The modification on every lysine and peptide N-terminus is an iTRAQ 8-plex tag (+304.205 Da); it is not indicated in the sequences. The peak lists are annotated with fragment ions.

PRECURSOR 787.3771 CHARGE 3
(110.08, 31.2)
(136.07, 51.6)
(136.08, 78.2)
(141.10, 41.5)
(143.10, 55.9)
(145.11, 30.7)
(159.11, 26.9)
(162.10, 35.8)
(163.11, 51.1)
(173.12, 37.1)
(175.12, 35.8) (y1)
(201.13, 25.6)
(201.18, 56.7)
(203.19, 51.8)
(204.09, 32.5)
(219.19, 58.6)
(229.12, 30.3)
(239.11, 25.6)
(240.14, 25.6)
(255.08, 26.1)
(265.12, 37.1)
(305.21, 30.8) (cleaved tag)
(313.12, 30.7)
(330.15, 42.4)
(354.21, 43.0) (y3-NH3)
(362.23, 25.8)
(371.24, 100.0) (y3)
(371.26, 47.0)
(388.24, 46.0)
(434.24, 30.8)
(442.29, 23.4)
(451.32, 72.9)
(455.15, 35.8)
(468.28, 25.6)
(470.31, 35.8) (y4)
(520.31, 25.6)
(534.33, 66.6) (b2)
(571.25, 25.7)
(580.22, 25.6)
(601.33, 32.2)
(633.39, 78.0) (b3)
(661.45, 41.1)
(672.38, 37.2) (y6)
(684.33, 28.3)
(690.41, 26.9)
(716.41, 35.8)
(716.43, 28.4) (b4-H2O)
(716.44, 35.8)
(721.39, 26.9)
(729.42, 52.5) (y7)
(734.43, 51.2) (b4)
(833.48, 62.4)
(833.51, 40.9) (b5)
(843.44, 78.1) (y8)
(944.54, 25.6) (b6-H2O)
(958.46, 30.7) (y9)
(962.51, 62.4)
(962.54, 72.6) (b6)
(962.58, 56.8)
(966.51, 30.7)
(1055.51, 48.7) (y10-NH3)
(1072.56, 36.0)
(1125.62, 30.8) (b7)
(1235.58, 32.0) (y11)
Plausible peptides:
* TQVTVEYYNDNGAMVPVR (0.99)
Molecular formula: C96[13C]7H162N27[15N]O33S
Monoisotopic mass: 2359.1785 Da
Explained intensity: 35%
Bonds covered: 13 of 17
Precursor neutral mass: 2359.109 Da
Order not shown by the fragments: T1-Q2, Y8-N9, A13-M14, P16-V17

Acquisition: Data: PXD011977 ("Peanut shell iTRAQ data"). Sample origin: Arachis hypogaea. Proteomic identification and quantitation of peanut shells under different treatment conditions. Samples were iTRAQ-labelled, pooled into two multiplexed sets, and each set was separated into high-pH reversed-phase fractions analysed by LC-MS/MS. Recorded for this sample: run type: fraction series; material: shell; extract: high-pH reversed-phase peptide fraction; itraq channels: mixed treatment conditions. Digest: trypsin. Spectrometer: TripleTOF 5600.